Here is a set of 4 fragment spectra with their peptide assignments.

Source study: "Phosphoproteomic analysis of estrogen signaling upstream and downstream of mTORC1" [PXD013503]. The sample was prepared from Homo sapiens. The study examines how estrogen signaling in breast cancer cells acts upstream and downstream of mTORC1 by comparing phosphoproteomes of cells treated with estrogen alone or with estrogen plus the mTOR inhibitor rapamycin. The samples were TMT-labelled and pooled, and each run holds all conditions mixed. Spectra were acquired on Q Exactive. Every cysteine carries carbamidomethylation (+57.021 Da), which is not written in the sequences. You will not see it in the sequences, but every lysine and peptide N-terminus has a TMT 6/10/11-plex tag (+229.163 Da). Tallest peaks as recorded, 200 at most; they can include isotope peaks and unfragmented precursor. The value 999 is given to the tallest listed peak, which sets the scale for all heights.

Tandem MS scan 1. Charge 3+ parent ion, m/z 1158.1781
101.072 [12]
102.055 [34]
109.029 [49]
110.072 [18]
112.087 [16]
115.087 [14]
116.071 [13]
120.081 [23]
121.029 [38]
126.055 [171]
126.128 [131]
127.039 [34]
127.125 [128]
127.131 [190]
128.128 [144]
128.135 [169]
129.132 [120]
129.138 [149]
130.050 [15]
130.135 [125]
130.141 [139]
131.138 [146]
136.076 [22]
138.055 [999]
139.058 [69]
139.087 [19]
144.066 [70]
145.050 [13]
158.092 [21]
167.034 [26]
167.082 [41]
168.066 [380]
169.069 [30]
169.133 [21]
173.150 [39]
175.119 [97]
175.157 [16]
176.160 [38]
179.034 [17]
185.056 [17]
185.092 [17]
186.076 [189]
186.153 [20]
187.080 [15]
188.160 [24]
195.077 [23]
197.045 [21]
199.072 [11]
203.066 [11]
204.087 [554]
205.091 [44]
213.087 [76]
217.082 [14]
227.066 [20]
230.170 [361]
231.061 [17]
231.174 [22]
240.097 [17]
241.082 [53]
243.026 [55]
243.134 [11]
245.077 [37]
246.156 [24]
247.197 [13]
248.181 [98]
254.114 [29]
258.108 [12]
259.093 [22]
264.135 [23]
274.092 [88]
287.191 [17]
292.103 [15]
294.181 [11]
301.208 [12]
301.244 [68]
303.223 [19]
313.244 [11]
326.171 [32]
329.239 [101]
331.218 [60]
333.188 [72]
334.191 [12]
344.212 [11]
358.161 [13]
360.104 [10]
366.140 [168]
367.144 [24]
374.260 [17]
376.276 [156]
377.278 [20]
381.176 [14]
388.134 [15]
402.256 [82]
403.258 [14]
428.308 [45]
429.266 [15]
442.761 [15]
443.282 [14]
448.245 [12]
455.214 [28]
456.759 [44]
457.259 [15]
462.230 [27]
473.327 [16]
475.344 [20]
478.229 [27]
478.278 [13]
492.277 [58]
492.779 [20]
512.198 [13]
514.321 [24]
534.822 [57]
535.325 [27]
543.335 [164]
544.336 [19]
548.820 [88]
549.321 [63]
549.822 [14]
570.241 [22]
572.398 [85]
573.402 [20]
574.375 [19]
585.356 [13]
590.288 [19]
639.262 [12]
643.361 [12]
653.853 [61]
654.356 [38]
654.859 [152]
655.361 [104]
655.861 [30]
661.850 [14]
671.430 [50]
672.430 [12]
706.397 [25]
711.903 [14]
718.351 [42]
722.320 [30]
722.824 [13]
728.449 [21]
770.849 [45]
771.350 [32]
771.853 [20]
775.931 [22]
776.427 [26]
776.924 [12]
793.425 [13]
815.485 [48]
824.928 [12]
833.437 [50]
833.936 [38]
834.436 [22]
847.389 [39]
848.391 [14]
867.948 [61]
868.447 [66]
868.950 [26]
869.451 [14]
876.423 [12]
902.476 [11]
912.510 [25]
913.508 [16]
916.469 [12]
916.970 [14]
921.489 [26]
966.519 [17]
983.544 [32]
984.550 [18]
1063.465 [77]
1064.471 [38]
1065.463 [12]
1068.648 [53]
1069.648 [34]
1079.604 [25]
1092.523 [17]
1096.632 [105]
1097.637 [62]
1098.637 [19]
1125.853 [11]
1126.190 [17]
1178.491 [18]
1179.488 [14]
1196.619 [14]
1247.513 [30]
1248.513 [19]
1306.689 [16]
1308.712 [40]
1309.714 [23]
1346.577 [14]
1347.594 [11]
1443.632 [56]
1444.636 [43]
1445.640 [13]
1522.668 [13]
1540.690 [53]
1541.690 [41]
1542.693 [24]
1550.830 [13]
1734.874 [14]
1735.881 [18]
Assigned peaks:
m/z 175.119: y1 +R
m/z 246.156: y2 +A
m/z 333.188: y3 +S
m/z 462.230: y4 +E
m/z 590.288: y5 +Q
m/z 718.351: y6 +Q
m/z 847.389: y7 +E
m/z 1063.465: y9 +SE
m/z 1178.491: y10 +D
m/z 331.218: b1 +T
m/z 402.256: b2 +A
m/z 912.510: b6
m/z 456.759: b6^2+
m/z 983.544: b7 +A
m/z 492.277: b7^2+
m/z 1096.632: b8 +I
m/z 548.820: b8^2+
m/z 1308.712: b10 +PD
m/z 654.859: b10^2+
m/z 1550.830: b12 +LE
m/z 833.437: b13^2+ +D
m/z 158.092: y1-17
m/z 1247.513: y11-98
m/z 1346.577: y12-98
m/z 1443.632: y13-98
m/z 722.320: y13-98^2+
m/z 1540.690: y14-98
m/z 770.849: y14-98^2+
m/z 448.245: b6-17^2+
m/z 966.519: b7-17
m/z 1079.604: b8-17
m/z 824.928: b13-17^2+
m/z 1734.874: b14-98
m/z 867.948: b14-98^2+
m/z 916.469: b15-98^2+
m/z 303.223: a1
m/z 374.260: a2
m/z 1068.648: a8
m/z 294.181: int PPV
m/z 326.171: int IPD
m/z 358.161: int DLE
m/z 455.214: int PDLE
m/z 570.241: int PDLED
m/z 101.072: Imm-Q
m/z 102.055: Imm-E
m/z 112.087: Imm-R-17
m/z 230.170: cleaved tag
m/z 126.128: reporter ion
m/z 127.125: reporter ion
m/z 127.131: reporter ion
m/z 128.128: reporter ion
m/z 128.135: reporter ion
m/z 129.132: reporter ion
m/z 129.138: reporter ion
m/z 130.135: reporter ion
m/z 130.141: reporter ion
m/z 131.138: reporter ion
m/z 231.174: cleaved tag isotope
m/z 334.191: y3 isotope
m/z 403.258: b2 isotope
m/z 457.259: b6^2+ isotope
m/z 492.779: b7^2+ isotope
m/z 549.321: b8^2+ isotope
m/z 549.822: b8^2+ 2nd isotope
m/z 655.361: b10^2+ isotope
m/z 655.861: b10^2+ 2nd isotope
m/z 722.824: y13-98^2+ isotope
m/z 771.350: y14-98^2+ isotope
m/z 771.853: y14-98^2+ 2nd isotope
m/z 833.936: b13^2+ isotope
m/z 834.436: b13^2+ 2nd isotope
m/z 848.391: y7 isotope
m/z 868.447: b14-98^2+ isotope
m/z 868.950: b14-98^2+ 2nd isotope
m/z 869.451: b14-98^2+ 3rd isotope
m/z 913.508: b6 isotope
m/z 916.970: b15-98^2+ isotope
m/z 984.550: b7 isotope
m/z 1064.471: y9 isotope
m/z 1065.463: y9 2nd isotope
m/z 1069.648: a8 isotope
m/z 1097.637: b8 isotope
m/z 1098.637: b8 2nd isotope
m/z 1179.488: y10 isotope
m/z 1248.513: y11-98 isotope
m/z 1309.714: b10 isotope
m/z 1347.594: y12-98 isotope
m/z 1444.636: y13-98 isotope
m/z 1445.640: y13-98 2nd isotope
m/z 1541.690: y14-98 isotope
m/z 1542.693: y14-98 2nd isotope
m/z 1735.881: b14-98 isotope
Proposed sequence: TAPRQEAIPDLEDS[+79.9663]PPVS[+79.9663]DSEEQQESAR picked at isotope +2 (0.99)
Modified residues: phosphorylation on S14 and phosphorylation on S18 | Calculated mass: 3469.5126 Da | Neutral mass: 3471.512 Da (M+2 peak)

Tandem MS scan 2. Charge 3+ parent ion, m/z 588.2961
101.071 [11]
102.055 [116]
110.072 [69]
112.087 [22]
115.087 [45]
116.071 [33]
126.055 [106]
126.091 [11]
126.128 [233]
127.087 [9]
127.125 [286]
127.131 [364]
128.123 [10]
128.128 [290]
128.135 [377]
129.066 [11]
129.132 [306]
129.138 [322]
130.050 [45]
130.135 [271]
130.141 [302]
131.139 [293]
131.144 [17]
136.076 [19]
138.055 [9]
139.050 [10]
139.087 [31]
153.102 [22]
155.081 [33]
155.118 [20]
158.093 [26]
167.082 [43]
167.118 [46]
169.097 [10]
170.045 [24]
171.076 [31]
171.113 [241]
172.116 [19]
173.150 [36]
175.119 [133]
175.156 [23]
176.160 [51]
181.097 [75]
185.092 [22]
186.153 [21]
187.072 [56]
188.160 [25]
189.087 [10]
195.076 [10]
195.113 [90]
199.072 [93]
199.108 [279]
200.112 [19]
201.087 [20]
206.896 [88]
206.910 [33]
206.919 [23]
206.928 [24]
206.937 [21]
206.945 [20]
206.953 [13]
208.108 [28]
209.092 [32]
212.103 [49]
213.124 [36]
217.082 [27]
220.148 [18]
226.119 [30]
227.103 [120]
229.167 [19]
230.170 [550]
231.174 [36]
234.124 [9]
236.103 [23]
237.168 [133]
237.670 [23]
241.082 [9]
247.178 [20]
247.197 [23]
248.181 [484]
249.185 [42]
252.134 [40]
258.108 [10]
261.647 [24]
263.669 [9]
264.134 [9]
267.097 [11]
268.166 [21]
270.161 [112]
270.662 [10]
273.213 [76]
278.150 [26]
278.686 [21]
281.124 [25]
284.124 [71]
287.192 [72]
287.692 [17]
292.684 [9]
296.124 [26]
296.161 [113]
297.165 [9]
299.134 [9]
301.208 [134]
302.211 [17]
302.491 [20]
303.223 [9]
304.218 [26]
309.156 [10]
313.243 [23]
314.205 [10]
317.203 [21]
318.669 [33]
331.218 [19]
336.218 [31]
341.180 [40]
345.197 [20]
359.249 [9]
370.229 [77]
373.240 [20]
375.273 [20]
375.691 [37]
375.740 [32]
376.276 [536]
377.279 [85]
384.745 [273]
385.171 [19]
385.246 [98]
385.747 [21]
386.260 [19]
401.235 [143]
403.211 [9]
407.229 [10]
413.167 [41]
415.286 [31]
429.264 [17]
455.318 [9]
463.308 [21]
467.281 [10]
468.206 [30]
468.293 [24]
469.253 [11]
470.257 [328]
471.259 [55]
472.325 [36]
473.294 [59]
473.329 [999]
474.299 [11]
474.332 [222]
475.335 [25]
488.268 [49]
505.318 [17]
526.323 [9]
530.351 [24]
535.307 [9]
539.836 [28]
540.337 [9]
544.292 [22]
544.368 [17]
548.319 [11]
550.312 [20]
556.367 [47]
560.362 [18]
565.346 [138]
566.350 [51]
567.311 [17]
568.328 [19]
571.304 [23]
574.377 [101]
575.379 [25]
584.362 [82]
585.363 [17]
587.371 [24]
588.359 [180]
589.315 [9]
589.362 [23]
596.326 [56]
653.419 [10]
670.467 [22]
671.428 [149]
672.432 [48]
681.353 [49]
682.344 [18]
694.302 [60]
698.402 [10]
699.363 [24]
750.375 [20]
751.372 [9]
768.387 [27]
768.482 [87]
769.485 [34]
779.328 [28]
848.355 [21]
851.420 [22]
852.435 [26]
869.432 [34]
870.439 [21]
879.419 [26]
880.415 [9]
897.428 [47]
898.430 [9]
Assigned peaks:
m/z 376.276: y1 +K
m/z 473.329: y2 +P
m/z 237.168: y2^2+
m/z 574.377: y3 +T
m/z 671.428: y4 +P
m/z 336.218: y4^2+
m/z 768.482: y5 +P
m/z 384.745: y5^2+
m/z 287.192: b1 +G
m/z 401.235: b2 +N
m/z 779.328: b5 +S[+79.9663]PN
m/z 359.249: y1-17
m/z 455.318: y2-18
m/z 556.367: y3-18
m/z 278.686: y3-18^2+
m/z 653.419: y4-18
m/z 375.740: y5-18^2+
m/z 470.257: b3-98
m/z 567.311: b4-98
m/z 681.353: b5-98
m/z 768.387: b6-98
m/z 848.355: b6-18
m/z 897.428: b7-98
m/z 373.240: a2
m/z 278.150: int PPT-18
m/z 281.124: int PNS-18
m/z 296.161: int PPT
m/z 299.134: int PNS
m/z 102.055: Imm-E
m/z 230.170: cleaved tag
m/z 126.128: reporter ion
m/z 127.125: reporter ion
m/z 127.131: reporter ion
m/z 128.123: reporter ion
m/z 128.128: reporter ion
m/z 128.135: reporter ion
m/z 129.132: reporter ion
m/z 129.138: reporter ion
m/z 130.135: reporter ion
m/z 130.141: reporter ion
m/z 131.139: reporter ion
m/z 131.144: reporter ion
m/z 231.174: cleaved tag isotope
m/z 237.670: y2^2+ isotope
m/z 297.165: int PPT isotope
m/z 377.279: y1 isotope
m/z 385.246: y5^2+ isotope
m/z 385.747: y5^2+ 2nd isotope
m/z 471.259: b3-98 isotope
m/z 474.332: y2 isotope
m/z 475.335: y2 2nd isotope
m/z 575.379: y3 isotope
m/z 672.432: y4 isotope
m/z 682.344: b5-98 isotope
m/z 769.485: y5 isotope
m/z 898.430: b7-98 isotope
Proposed sequence: GNS[+79.9663]PNSEPPTPK (0.95) or GNSPNS[+79.9663]EPPTPK (0.05)
Modified residues: phosphorylation on S3 | Calculated mass: 1761.8704 Da | Neutral mass: 1761.866 Da

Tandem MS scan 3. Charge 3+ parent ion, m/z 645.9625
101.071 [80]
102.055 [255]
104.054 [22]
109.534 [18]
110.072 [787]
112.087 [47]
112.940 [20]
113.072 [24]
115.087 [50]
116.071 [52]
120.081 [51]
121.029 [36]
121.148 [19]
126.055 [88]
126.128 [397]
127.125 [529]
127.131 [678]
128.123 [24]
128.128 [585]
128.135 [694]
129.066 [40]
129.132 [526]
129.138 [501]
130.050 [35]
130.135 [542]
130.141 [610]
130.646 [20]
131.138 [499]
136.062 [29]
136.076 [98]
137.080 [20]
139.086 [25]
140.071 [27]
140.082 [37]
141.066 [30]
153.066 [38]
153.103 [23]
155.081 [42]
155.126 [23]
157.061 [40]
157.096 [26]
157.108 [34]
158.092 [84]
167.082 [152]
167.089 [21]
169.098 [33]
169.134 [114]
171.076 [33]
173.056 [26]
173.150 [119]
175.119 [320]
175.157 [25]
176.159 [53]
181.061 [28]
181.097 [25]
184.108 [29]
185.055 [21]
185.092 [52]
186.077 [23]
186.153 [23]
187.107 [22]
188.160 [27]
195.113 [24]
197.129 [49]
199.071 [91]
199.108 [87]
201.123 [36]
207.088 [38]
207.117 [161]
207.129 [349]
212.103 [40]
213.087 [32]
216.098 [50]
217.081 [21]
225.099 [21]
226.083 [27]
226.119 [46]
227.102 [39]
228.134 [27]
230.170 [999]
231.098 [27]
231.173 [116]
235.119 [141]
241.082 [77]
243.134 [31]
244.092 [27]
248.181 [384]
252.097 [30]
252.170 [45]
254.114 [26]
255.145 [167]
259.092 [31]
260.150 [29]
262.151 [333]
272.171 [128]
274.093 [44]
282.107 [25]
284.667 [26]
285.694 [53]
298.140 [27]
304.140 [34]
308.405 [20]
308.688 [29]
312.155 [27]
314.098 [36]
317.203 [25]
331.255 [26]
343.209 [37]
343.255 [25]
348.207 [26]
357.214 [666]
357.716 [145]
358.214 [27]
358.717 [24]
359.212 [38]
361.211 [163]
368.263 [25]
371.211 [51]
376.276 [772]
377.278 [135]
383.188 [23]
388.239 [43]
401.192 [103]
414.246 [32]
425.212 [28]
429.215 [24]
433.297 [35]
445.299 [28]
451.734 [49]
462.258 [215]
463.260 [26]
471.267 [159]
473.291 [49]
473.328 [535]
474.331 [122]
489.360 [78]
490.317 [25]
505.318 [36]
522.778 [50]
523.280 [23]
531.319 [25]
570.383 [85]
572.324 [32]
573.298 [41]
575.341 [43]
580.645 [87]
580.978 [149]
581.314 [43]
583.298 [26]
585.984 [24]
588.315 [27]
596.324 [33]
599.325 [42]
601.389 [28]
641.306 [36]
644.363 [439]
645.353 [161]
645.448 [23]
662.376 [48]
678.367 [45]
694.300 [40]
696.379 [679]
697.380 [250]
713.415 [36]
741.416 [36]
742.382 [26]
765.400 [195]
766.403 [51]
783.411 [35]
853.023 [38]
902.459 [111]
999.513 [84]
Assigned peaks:
m/z 175.119: y1 +R
m/z 272.171: y2 +P
m/z 343.209: y3 +A
m/z 414.246: y4 +A
m/z 471.267: y5 +G
m/z 599.325: y6 +Q
m/z 696.379: y7 +P
m/z 361.211: b1 +M
m/z 462.258: b2 +T
m/z 575.341: b3 +L
m/z 157.108: y1-18
m/z 158.092: y1-17
m/z 255.145: y2-17
m/z 765.400: y8-98
m/z 902.459: y9-98
m/z 451.734: y9-98^2+
m/z 999.513: y10-98
m/z 741.416: b5-98
m/z 425.212: int PQGAA
m/z 101.071: Imm-Q
m/z 104.054: Imm-M
m/z 110.072: Imm-H
m/z 112.087: Imm-R-17
m/z 230.170: cleaved tag
m/z 126.128: reporter ion
m/z 127.125: reporter ion
m/z 127.131: reporter ion
m/z 128.123: reporter ion
m/z 128.128: reporter ion
m/z 128.135: reporter ion
m/z 129.132: reporter ion
m/z 129.138: reporter ion
m/z 130.135: reporter ion
m/z 130.141: reporter ion
m/z 131.138: reporter ion
m/z 231.173: cleaved tag isotope
m/z 463.260: b2 isotope
m/z 697.380: y7 isotope
m/z 766.403: y8-98 isotope
Proposed sequence: MTLS[+79.9663]PPHS[+79.9663]PQGAAPR (0.99)
Modified residues: phosphorylation on S4 and phosphorylation on S8 | Calculated mass: 1934.8678 Da | Neutral mass: 1934.866 Da

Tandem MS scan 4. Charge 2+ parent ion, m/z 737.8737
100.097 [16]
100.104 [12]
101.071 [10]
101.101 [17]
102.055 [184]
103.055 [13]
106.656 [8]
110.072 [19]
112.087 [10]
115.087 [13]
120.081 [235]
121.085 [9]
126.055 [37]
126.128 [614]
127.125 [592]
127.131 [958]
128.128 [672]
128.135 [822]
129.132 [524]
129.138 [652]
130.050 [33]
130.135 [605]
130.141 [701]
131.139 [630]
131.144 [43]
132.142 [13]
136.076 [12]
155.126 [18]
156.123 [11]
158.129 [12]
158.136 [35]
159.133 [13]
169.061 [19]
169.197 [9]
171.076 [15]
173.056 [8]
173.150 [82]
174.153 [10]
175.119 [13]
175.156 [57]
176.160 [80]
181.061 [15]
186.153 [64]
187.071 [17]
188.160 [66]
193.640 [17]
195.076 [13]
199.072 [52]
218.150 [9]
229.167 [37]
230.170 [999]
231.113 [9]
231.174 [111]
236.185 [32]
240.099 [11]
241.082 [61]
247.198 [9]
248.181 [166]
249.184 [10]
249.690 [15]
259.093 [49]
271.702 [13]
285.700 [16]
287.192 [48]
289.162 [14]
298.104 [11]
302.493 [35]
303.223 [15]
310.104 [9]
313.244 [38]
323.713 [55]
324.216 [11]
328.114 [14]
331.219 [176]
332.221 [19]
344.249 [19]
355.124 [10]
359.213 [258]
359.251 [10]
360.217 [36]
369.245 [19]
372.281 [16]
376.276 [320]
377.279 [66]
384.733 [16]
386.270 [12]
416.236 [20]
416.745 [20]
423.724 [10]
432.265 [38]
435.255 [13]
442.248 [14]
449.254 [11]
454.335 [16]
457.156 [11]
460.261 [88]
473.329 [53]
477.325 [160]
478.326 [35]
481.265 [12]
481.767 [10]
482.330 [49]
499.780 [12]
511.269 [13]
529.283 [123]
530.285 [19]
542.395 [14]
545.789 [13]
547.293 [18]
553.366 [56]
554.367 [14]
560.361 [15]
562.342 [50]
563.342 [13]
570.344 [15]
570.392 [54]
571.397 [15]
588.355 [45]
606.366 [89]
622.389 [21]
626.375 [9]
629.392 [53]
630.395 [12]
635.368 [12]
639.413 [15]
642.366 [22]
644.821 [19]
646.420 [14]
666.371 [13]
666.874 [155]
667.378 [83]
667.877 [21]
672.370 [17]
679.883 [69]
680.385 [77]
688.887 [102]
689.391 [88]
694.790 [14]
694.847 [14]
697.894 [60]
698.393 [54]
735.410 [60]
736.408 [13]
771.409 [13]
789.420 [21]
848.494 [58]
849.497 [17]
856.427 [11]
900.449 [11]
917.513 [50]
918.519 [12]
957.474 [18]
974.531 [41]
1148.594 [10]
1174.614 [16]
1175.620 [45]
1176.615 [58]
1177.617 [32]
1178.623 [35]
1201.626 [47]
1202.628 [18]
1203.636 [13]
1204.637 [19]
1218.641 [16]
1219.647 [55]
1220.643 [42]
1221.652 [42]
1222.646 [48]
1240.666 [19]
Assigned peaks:
m/z 376.276: y1 +K
m/z 477.325: y2 +T
m/z 606.366: y3 +E
m/z 735.410: y4 +E
m/z 848.494: y5 +L
m/z 359.213: b1 +E
m/z 460.261: b2 +T
m/z 359.251: y1-17
m/z 588.355: y3-18
m/z 416.236: y5-17^2+
m/z 917.513: y6-98
m/z 442.248: b2-18
m/z 529.283: b3-98
m/z 642.366: b4-98
m/z 771.409: b5-98
m/z 900.449: b6-98
m/z 331.219: a1
m/z 432.265: a2
m/z 688.887: parent-98^2+
m/z 102.055: Imm-E
m/z 230.170: cleaved tag
m/z 126.128: reporter ion
m/z 127.125: reporter ion
m/z 127.131: reporter ion
m/z 128.128: reporter ion
m/z 128.135: reporter ion
m/z 129.132: reporter ion
m/z 129.138: reporter ion
m/z 130.135: reporter ion
m/z 130.141: reporter ion
m/z 131.139: reporter ion
m/z 131.144: reporter ion
m/z 132.142: reporter ion isotope
m/z 231.174: cleaved tag isotope
m/z 332.221: a1 isotope
m/z 360.217: b1 isotope
m/z 377.279: y1 isotope
m/z 478.326: y2 isotope
m/z 530.285: b3-98 isotope
m/z 689.391: parent-98^2+ isotope
m/z 736.408: y4 isotope
m/z 849.497: y5 isotope
m/z 918.519: y6-98 isotope
Proposed sequence: ETS[+79.9663]LEETK (0.99)
Modified residues: phosphorylation on S3 | Calculated mass: 1473.7370 Da | Neutral mass: 1473.733 Da